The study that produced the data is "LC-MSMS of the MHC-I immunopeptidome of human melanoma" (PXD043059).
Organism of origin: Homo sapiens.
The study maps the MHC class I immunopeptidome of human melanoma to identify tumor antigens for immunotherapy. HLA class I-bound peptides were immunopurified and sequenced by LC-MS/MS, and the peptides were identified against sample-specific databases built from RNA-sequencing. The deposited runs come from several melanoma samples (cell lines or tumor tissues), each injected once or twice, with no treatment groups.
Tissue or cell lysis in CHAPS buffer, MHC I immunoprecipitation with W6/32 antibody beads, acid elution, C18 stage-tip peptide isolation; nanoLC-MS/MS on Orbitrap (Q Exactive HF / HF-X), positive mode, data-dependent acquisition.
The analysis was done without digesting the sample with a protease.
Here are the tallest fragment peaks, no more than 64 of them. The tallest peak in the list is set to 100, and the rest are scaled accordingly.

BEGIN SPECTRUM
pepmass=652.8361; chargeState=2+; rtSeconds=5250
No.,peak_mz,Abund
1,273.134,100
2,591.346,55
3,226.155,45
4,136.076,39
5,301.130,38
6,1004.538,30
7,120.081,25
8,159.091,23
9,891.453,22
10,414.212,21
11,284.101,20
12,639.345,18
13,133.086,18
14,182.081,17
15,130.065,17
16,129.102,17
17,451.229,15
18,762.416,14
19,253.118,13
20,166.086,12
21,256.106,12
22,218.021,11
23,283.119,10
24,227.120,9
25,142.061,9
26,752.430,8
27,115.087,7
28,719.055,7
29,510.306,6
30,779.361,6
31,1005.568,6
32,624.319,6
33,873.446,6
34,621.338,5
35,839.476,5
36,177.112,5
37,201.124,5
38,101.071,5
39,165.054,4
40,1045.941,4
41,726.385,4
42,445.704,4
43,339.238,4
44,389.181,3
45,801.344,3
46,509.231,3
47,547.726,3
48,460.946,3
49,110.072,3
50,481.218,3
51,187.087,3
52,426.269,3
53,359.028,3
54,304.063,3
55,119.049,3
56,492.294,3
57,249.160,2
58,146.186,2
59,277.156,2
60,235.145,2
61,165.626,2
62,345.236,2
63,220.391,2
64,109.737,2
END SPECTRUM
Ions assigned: 273.134: a2; 591.346: y5; 226.155: int. PK; 301.130: b2; 1004.538: y9; 120.081: F immonium; 159.091: W immonium; 891.453: y8; 414.212: b3; 284.101: b2-NH3; 762.416: y7; 253.118: y2; 166.086: y1; 283.119: b2-H2O; 873.446: y8-H2O; 201.124: int. LS; 339.238: int. PKL; 426.269: int. PKLS
Proposed peptide: NWIEGNPKLSF [99%]
Modifications: none
Molecular formula: C61H89N15O17
Explained intensity: 58%
Bond coverage: 6 of 10
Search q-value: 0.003
Source protein: Antiviral innate immune response receptor RIG-I (RIGI, O95786)
Residues: 645-655
Species: Homo sapiens
Precursor neutral mass: 1303.658 Da
Residues whose order the peaks leave open: N1-W2, G5-N6, P7-L9